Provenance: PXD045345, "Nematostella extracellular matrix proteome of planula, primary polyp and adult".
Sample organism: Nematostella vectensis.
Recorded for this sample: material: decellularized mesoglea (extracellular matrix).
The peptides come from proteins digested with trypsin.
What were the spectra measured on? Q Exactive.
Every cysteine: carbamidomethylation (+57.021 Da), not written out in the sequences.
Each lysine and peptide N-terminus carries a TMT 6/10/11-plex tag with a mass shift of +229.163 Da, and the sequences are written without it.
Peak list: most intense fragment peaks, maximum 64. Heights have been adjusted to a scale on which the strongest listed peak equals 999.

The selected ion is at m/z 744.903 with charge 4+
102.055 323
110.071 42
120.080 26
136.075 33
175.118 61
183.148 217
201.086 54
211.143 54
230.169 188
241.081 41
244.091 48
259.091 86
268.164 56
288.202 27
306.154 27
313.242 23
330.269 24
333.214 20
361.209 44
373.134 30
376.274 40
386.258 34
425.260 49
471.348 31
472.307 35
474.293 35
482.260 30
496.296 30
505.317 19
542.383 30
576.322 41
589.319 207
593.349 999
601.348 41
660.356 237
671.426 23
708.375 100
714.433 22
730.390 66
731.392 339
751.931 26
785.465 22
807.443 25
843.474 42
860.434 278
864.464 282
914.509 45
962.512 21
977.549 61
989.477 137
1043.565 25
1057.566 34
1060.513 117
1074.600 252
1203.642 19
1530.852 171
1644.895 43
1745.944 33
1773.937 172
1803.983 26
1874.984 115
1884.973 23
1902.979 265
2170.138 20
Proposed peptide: MLDAAEEALKNEEPIGVDPAHLR, 99%
Molecular formula: C124[13C]8H216N32[15N]2O41S | Explained intensity: 94% | Bonds covered: 22 of 22 | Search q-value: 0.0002 | Observed mass: 2975.583 Da | Stretches of unproven order: none
Annotated peaks:
* 593.35 = y5
* 731.39 = b5
* 102.06 = Imm-E
* 864.46 = y8
* 860.43 = b6
* 1902.98 = b13
* 1074.60 = y10
* 660.36 = b4
* 183.15 = internal-PI-CO
* 589.32 = b3
* 230.17 = cleaved tag
* 1773.94 = b12
* 1530.85 = b10
* 989.48 = b7
* 1060.51 = b8
* 1874.98 = a13
* 708.38 = y6
* 259.09 = internal-EE
* 730.39 = internal-KNEE
* 175.12 = y1
* 977.55 = y9
* 268.16 = internal-PIG
* 201.09 = internal-AE
* 211.14 = internal-PI
* 425.26 = y3
* 244.09 = internal-NE
* 361.21 = b1
* 1644.90 = b11
* 110.07 = Imm-H
* 576.32 = y5-NH3
* 241.08 = internal-EE-H2O
* 601.35 = internal-KNE
* 472.31 = internal-KN
* 474.29 = b2
* 1057.57 = y10-NH3
* 1745.94 = a12
* 471.35 = internal-LK
* 542.38 = internal-ALK
* 482.26 = internal-PIGVD
* 496.30 = y4
* 373.13 = internal-NEE
* 306.15 = internal-PAH
* 288.20 = y2
* 1803.98 = y14
* 807.44 = y7
* 1884.97 = b13-H2O
* 671.43 = internal-EALK
* 714.43 = internal-LKNE
* 333.21 = a1
* 2170.14 = b16
* 1203.64 = y11